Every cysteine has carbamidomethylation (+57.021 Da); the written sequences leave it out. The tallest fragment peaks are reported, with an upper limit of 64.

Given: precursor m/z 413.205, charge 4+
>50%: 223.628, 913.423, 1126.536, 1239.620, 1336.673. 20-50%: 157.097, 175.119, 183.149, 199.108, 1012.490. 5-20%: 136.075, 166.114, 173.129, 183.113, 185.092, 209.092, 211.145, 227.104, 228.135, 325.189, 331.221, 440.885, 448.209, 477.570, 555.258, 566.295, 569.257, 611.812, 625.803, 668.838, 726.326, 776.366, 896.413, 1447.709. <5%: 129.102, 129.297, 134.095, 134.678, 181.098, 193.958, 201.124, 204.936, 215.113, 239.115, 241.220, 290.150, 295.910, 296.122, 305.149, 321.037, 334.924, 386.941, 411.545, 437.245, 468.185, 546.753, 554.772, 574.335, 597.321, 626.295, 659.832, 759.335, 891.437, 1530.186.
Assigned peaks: {"y1 +R": 175.119, "y2 +R": 331.221, "y2++": 166.114, "y3++ +D": 223.628, "y6 +TND": 776.366, "y7 +H": 913.423, "y7+++": 305.149, "y8 +V": 1012.490, "y9 +N": 1126.536, "y10 +L": 1239.620, "y11 +P": 1336.673, "y11++": 668.838, "y11++++": 334.924, "b2 +SP": 185.092, "y3-NH3++": 215.113, "y6-NH3": 759.335, "y7-H2O++": 448.209, "y9-NH3++": 555.258, "y11-H2O++": 659.832, "y12-H2O": 1447.709, "b3-H2O": 296.122, "a2": 157.097, "int PL-CO": 183.149, "int PE-CO": 199.108, "int PE-H2O": 209.092, "int PL": 211.145, "int PE": 227.104, "int LN": 228.135, "int HT": 239.115, "int PLN": 325.189, "int HTND": 468.185}
Best candidate: SPEPLNVHTNDDRR (confident)
Mods: none
Elemental formula: C67H108N24O25
Calculated mass: 1648.7917 Da
Bond coverage: 10 of 13
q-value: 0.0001
Measured neutral mass: 1648.791 Da
Order taken from the database: S1-P2, T9-D11

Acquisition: The study covers Spodoptera frugiperda and Trichoplusia ni. Sample details: strain: High Five; material: cells; extract: tryptic peptides, high pH reversed-phase prefractionated; method: MaxQuant Andromeda peak list, HCD FTMS. The enzyme used for digestion was trypsin. Fragment m/z values are singly charged equivalents where a charge could be assigned, and as recorded otherwise.